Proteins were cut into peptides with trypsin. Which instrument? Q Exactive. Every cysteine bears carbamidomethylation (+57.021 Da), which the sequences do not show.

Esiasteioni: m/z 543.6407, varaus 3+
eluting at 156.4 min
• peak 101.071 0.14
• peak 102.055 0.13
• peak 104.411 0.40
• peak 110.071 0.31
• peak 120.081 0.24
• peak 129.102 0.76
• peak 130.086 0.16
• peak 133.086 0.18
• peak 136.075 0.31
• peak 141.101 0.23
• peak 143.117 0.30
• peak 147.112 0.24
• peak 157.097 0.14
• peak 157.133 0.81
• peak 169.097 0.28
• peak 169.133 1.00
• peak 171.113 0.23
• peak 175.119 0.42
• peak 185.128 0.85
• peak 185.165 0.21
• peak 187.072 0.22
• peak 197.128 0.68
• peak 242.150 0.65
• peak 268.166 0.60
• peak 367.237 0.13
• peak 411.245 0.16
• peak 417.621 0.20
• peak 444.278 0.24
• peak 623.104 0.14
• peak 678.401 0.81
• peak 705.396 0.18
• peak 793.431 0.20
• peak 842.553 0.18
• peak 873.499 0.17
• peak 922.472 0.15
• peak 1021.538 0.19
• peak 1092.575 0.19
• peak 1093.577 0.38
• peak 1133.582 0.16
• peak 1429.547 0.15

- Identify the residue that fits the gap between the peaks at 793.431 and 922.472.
  A residue mass of 129.043, that of glutamate (E), matches the observed gap of 129.041.

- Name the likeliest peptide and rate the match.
  ALGVPVAVEDPVAHVR
Confidence: 0.99

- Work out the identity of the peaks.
  y1 = 175.119, y3 = 411.245, y6 = 678.401, y7 = 793.431, y8 = 922.472, y9 = 1021.538, y10 = 1092.575, b2 = 185.128, b3 = 242.150, a2 = 157.133, internal PVA = 268.166, Imm-E = 102.055, Imm-H = 110.071